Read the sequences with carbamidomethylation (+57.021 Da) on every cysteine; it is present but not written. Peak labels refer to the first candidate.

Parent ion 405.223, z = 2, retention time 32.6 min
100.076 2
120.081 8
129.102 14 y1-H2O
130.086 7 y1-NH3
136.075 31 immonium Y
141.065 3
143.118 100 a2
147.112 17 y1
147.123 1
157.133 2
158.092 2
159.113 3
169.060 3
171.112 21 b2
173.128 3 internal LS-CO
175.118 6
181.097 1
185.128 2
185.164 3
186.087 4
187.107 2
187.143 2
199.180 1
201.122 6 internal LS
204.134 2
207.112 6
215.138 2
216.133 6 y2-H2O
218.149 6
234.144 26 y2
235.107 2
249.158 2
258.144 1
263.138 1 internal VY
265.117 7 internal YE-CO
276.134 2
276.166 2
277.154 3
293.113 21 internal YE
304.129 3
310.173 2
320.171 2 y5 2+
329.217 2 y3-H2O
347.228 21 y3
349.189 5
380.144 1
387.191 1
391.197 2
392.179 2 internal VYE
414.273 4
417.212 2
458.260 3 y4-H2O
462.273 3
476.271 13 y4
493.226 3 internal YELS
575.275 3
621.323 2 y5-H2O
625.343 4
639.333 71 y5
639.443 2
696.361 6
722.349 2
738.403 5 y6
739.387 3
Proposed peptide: AVYELSK (99%)
Share of listed intensity explained: 76% | Stretches of unproven order: none

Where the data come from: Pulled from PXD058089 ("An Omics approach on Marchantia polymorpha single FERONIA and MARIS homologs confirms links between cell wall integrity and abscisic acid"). Sampled organism(s): Marchantia polymorpha. Conditions of this sample: run type: fraction series; material: thallus with rhizoids; pooled conditions: Tak-1, Tak-2, Mpfer-1, Mpmri-1; extract: strong cation exchange fractionation; fraction: SCX fraction 5. Protein cleavage by trypsin. The instrument in this experiment was Q Exactive Plus; ions were fragmented by HCD.